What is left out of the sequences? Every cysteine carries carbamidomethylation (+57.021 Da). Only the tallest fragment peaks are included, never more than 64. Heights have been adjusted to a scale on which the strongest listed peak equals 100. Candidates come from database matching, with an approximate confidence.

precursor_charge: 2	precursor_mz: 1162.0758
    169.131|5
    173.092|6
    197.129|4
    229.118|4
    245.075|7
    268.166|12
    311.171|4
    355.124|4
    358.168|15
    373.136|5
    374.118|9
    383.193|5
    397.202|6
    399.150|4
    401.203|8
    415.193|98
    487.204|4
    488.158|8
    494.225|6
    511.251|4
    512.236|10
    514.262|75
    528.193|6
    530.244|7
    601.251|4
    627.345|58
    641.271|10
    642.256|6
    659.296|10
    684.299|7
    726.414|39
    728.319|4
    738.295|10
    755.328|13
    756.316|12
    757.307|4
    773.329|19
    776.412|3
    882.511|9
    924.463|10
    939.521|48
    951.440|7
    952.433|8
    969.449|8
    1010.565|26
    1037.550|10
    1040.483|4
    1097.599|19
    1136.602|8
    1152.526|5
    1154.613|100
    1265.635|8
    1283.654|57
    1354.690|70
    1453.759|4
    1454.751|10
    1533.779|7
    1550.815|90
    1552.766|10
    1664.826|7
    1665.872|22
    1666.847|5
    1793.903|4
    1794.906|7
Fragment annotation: {"358.168": "y4", "415.193": "y5", "514.262": "y6", "627.345": "y7", "726.414": "y8", "882.511": "y10", "939.521": "y11", "1010.565": "y12", "1097.599": "y13", "1154.613": "y14", "1283.654": "y15", "1354.690": "y16", "1453.759": "y17", "1550.815": "y18", "1793.903": "y20", "173.092": "b2", "401.203": "b4", "530.244": "b5", "659.296": "b6", "773.329": "b7", "969.449": "b9", "1040.483": "b10", "1136.602": "y14-H2O", "1265.635": "y15-H2O", "1533.779": "y18-NH3", "268.166": "b3-H2O", "383.193": "b4-H2O", "512.236": "b5-H2O", "641.271": "b6-H2O", "755.328": "b7-H2O", "951.440": "b9-H2O", "952.433": "b9-NH3", "197.129": "int. PV", "229.118": "int. ID", "245.075": "int. DE", "311.171": "int. NPV", "355.124": "int. EEN-H2O", "373.136": "int. EEN", "374.118": "int. DEE", "487.204": "int. IDEE", "488.158": "int. DEEN", "1794.906": "y20 iso1"}
Ranked matches: {"ATIDEENPVAEGSAGGVVIVGGN[-17.0265]GK": 0.70}

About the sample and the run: Organism: Sordaria macrospora. Sample conditions: strain: R19027 (wild type); genotype: wild type; genome: PRJNA391581; material: mycelium; time: 7 days; medium: BMM liquid medium; method: trypsin digestion, pH 8. Proteolysis was carried out with trypsin.